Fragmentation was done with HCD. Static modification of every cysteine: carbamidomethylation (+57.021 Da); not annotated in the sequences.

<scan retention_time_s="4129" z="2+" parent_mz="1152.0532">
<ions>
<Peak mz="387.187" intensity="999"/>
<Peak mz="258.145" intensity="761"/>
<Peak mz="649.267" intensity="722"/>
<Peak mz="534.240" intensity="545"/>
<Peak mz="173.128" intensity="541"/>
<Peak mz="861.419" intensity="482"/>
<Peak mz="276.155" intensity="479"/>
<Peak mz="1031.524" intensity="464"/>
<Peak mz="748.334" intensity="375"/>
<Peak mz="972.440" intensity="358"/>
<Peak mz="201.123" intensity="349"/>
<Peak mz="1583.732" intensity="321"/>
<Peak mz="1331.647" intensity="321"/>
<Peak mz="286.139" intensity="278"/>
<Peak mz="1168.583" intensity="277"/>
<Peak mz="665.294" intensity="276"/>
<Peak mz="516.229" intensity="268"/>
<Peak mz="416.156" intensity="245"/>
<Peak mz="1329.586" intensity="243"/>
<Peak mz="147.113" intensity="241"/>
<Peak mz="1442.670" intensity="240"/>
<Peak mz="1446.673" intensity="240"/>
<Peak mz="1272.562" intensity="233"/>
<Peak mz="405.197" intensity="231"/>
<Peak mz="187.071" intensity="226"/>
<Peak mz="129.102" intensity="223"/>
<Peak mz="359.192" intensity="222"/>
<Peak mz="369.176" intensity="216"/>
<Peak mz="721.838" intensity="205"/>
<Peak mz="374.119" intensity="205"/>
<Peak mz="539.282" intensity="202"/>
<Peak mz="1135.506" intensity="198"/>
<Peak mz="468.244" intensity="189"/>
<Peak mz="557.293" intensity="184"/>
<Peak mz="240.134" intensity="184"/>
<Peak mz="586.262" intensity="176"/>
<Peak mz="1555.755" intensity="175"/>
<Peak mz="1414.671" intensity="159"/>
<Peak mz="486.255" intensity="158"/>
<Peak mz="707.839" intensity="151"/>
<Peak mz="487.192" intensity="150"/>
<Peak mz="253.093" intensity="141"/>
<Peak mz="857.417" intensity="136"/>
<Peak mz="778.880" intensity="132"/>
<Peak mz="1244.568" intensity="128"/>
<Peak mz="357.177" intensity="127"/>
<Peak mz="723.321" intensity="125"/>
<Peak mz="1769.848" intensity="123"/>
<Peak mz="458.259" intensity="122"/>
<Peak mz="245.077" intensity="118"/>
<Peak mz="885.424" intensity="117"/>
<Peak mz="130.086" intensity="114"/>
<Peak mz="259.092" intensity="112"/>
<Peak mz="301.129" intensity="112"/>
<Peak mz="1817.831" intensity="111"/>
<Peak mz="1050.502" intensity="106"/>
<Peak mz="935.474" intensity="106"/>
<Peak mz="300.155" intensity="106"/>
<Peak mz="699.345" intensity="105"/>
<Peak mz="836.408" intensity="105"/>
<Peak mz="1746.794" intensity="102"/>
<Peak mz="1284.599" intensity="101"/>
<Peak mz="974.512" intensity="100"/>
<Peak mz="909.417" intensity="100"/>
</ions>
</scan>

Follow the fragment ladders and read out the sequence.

Neutral mass 2302.092 Da (precursor m/z 1152.0532, 2+).

y ladder as read from the C-terminus, with water plus a proton (19.018) as the base:
y1 147.113: +128.095 = K
y2 276.155: +129.042 = E
y3 405.197: +129.042 = E
y4 534.240: +129.043 = E
y5 649.267: +115.027 = D
y6 748.334: +99.067 = V
y7 861.419: +113.085 = L/I
y9 1031.524: +170.105 = maybe A + V, or G + L/I; order not shown
y10 1168.583: +137.059 = H
y11 1331.647: +163.064 = Y
y12 1446.673: +115.026 = D
y13 1583.732: +137.059 = H
y14 1746.794: +163.062 = Y
y15 1817.831: +71.037 = A
Last y -> MH+ (whole peptide): 485.27 = residues not identified by this step

b ladder, read from the N-terminal end, beginning with a proton (1.007):
b2 201.123: +200.116 = maybe L/I + S, or T + V; order not shown
b3 258.145: +57.022 = G
b4 387.187: +129.042 = E
b5 486.255: +99.068 = V
b6 557.293: +71.038 = A
b8 857.417: +300.124 = maybe H + Y, or N + W; order not shown
b9 972.440: +115.023 = D
b10 1135.506: +163.066 = Y
b11 1272.562: +137.056 = H
b12 1329.586: +57.024 = G
b13 1442.670: +113.084 = L/I
b14 1555.755: +113.085 = L/I
b16 1769.848: +214.093 = maybe D + V; order not shown

That gives (200.116 Da)GEVAYHDYHGLLVDEEEK; these steps do not settle the rest. Mass does not tell L from I, so L stands for either.

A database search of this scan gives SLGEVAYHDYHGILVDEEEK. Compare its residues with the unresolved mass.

SL accounts for the 200.116 gap (calc. 200.116).
Peptide mass: 2302.075 Da (calculated).

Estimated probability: 99%
Assignments: 387.187 (b4), 258.145 (b3), 649.267 (y5), 534.240 (y4), 173.128 (a2), 861.419 (y7), 276.155 (y2), 1031.524 (y9), 748.334 (y6), 972.440 (b9), 201.123 (b2), 1583.732 (y13), 1331.647 (y11), 286.139 (int GEV), 1168.583 (y10), 665.294 (b12^2+), 516.229 (y4-H2O), 416.156 (int YHD), 1329.586 (b12), 147.113 (y1), 1442.670 (b13), 1446.673 (y12), 1272.562 (b11), 405.197 (y3), 187.071 (int GE), 129.102 (y1-H2O), 359.192 (a4), 369.176 (b4-H2O), 721.838 (b13^2+), 374.119 (int DEE), 539.282 (b6-H2O), 1135.506 (b10), 468.244 (b5-H2O), 557.293 (b6), 240.134 (b3-H2O), 1555.755 (b14), 1414.671 (a13), 486.255 (b5), 487.192 (int AYHD), 253.093 (int HD), 857.417 (b8), 1244.568 (a11), 357.177 (int GEVA), 1769.848 (b16), 458.259 (a5), 245.077 (int DE), 885.424 (b16^2+), 130.086 (y1-NH3), 259.092 (int EE), 301.129 (int YH), 1817.831 (y15), 300.155 (int LGE), 1746.794 (y14), 909.417 (y15^2+)